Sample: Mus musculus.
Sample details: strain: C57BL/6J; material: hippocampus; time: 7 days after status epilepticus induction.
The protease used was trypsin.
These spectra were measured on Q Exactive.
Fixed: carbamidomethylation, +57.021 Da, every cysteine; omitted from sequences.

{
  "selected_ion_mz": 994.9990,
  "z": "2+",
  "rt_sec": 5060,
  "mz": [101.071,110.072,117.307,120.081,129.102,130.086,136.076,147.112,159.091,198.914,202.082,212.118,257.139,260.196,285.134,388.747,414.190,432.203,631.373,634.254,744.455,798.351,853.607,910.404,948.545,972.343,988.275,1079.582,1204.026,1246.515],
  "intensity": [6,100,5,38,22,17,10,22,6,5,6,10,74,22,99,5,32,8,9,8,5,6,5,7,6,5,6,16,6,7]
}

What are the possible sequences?
* HFFSDYLMGFINSGILK	99%

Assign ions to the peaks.
* 110.072 = immonium H
* 285.134 = b2+
* 257.139 = a2+
* 120.081 = immonium F
* 414.190 = b3-H2O+
* 129.102 = y1-H2O+
* 260.196 = y2+
* 147.112 = y1+
* 130.086 = y1-NH3+
* 1079.582 = y10+
* 136.076 = immonium Y
* 631.373 = y6+
* 432.203 = b3+
* 634.254 = b5+
* 910.404 = b7+
* 948.545 = y9+
* 202.082 = internal NS
* 744.455 = y7+

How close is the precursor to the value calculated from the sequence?
The calculated m/z comes out at 995.0006, for an error of -1.6 ppm.

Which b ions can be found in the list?
b2, b3, b5 and b7.

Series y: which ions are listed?
y1, y2, y6, y7, y9 and y10.